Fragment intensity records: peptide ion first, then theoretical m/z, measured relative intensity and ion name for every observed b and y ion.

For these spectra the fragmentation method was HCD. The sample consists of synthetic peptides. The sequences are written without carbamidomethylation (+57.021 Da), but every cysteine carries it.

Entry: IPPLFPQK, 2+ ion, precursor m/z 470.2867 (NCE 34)
147.113(14) <y1>
211.144(32) <b2>
275.171(5) <y2>
308.197(4) <b3>
365.218(32) <y6^2>
372.224(100) <y3>
413.745(73) <y7^2>
519.293(27) <y4>
568.349(1) <b5>
632.377(10) <y5>
729.429(92) <y6>

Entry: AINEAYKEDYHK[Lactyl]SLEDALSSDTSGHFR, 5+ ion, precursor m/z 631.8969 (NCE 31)
175.119(47) <y1>
185.128(52) <b2>
258.638(17) <y4^2>
299.171(18) <b3>
322.187(7) <y2>
352.677(12) <y6^2>
410.191(41) <y7^2>
428.214(24) <b4>
453.707(19) <y8^2>
459.246(19) <y3>
497.223(100) <y9^2>
499.251(10) <b5>
516.268(19) <y4>
553.765(29) <y10^2>
603.300(32) <y5>
653.645(12) <y17^3>
704.347(30) <y6>
707.999(18) <y18^3>
767.860(16) <y14^2>
767.862(16) <b12^2>
790.409(82) <b7>
811.376(9) <y15^2>
811.378(9) <b13^2>
819.374(25) <y7>
886.409(4) <y22^3>
906.406(32) <y8>
919.452(9) <b8>
989.955(28) <b16^2>
993.438(33) <y9>
994.453(33) <b26^3>
1025.474(19) <b17^2>
1177.560(7) <y11>
1197.542(3) <b10>
1334.601(14) <b11>

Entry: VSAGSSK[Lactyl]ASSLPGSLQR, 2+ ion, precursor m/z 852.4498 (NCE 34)
175.119(26) <y1>
187.108(5) <b2>
258.145(11) <b3>
303.178(9) <y2>
315.166(5) <b4>
416.262(3) <y3>
503.294(4) <y4>
560.315(6) <y5>
657.368(100) <y6>
770.452(14) <y7>
847.416(4) <b9>
857.484(21) <y8>
944.516(52) <y9>
1015.553(66) <y10>
1215.669(13) <y11>
1302.701(23) <y12>
1389.733(10) <y13>
1446.755(6) <y14>

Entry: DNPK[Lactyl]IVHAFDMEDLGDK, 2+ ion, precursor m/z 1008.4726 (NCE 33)
147.113(63) <y1>
230.077(9) <b2>
262.140(39) <y2>
319.161(100) <y3>
527.246(10) <b4>
640.330(13) <b5>
935.420(15) <b16^2>
1277.547(12) <y11>
1340.630(10) <b11>
1697.784(12) <b14>